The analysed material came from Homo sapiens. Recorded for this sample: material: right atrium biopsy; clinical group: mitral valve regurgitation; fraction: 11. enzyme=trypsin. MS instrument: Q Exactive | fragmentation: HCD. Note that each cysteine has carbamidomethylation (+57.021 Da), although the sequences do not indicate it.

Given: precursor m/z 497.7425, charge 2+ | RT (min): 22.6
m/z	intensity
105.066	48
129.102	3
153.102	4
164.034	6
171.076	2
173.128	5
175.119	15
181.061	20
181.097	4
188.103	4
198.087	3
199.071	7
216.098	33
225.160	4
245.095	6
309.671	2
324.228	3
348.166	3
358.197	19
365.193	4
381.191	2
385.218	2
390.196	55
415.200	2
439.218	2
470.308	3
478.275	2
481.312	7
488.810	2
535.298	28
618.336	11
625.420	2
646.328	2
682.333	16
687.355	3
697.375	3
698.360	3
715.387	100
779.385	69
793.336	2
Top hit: SQPM(ox)GLW(kyn)R
Est. probability: 0.90
Modifications: oxidation on M4 and oxidation to kynurenine on W7
Elemental formula: C42H67N13O13S
Calculated monoisotopic mass: 993.4702 Da
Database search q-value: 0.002
Taxon: Homo sapiens
Precursor neutral mass: 993.470 Da
Order not fixed by the main ion series: S1-Q2
Fragment matches:
715.387	y6-CH4SO
779.385	y6
390.196	y6 2+
216.098	b2
535.298	y4
358.197	y6-CH4SO 2+
682.333	y5
175.119	y1
618.336	y5-CH4SO
199.071	b2-NH3
245.095	int. PM(ox)
188.103	a2
365.193	y2
348.166	y2-NH3
198.087	b2-H2O
415.200	int. PM(ox)GL
478.275	y3